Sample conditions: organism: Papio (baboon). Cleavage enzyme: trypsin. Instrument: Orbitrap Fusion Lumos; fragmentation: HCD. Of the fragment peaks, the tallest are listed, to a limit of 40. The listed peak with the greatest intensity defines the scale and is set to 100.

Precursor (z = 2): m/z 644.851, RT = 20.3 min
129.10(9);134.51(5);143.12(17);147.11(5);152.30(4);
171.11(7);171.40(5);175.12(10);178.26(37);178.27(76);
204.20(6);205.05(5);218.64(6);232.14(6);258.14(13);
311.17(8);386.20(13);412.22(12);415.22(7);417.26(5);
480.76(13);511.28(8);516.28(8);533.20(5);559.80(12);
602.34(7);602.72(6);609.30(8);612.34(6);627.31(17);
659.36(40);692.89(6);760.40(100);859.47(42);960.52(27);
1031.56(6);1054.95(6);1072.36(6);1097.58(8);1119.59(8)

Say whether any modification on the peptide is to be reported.
Yes, as follows: carbamidomethylation on K11.

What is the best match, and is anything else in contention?
GLSATVTGGQK(+57.02)GR (confidence 90%)

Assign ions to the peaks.
y1 (175.12) | y2 (232.14) | y3 (417.26) | y5 (602.34) | y6 (659.36) | y7 (760.40) | y8 (859.47) | y9 (960.52) | y9++ (480.76) | y10 (1031.56) | y10++ (516.28) | y11++ (559.80) | b2 (171.11) | b3 (258.14) | b4-H2O (311.17) | b5-H2O (412.22) | b6-H2O (511.28) | b7-H2O (612.34) | a2 (143.12)

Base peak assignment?
m/z 760.40 is identified as y7, representing the last 7 residues (TGGQKGR), charge 1+.